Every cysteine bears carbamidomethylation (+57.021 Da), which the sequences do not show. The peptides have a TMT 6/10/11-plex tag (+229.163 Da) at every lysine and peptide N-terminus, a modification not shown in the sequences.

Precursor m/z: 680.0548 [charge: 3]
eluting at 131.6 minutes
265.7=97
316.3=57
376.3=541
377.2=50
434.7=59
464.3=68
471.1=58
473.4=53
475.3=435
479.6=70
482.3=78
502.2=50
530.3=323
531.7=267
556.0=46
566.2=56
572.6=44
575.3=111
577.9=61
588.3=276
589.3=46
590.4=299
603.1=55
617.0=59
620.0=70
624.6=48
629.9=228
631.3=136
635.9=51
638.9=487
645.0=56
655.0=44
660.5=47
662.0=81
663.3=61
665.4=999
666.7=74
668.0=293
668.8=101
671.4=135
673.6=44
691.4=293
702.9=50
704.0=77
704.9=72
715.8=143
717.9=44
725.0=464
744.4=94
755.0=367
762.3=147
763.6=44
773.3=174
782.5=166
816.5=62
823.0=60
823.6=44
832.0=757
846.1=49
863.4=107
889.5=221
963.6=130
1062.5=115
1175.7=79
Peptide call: EVDSVGFVLTATDVK - 0.99
PTMs: only the fixed ones
Elemental formula: C86[13C]8H154N18[15N]2O29
Theoretical neutral mass: 2037.1400 Da
Intensity explained: 64%
Species: Paratrimastix pyriformis
Precursor neutral mass: 2037.143 Da
Peaks accounted for: y(1) 376.3, y(1) isotope 377.2, y(2) 475.3, b(7)++ 482.3, b(8)++ 531.7, b(9)++ 588.3, y(3) 590.4, b(10)-H2O++ 629.9, y(10)-H2O++ 631.3, b(10)++ 638.9, b(4) 660.5, b(11)-H2O++ 665.4, y(4) 691.4, b(12)-H2O++ 715.8, b(12)++ 725.0, y(5)-H2O 744.4, y(5) 762.3, b(13)-H2O++ 773.3, b(6) 816.5, b(14)++ 832.0, y(6) 863.4, b(7) 963.6, b(8) 1062.5, b(9) 1175.7

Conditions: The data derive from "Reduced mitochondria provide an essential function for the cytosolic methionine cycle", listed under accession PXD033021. Sample species: Paratrimastix pyriformis. Conditions of this sample: material: cells; tmt channels: differential centrifugation subcellular fractions (LOPIT). Digestion was done with trypsin. Note that the data were acquired on Orbitrap Fusion with CID fragmentation. Fragment tolerance: 0.5 m/z.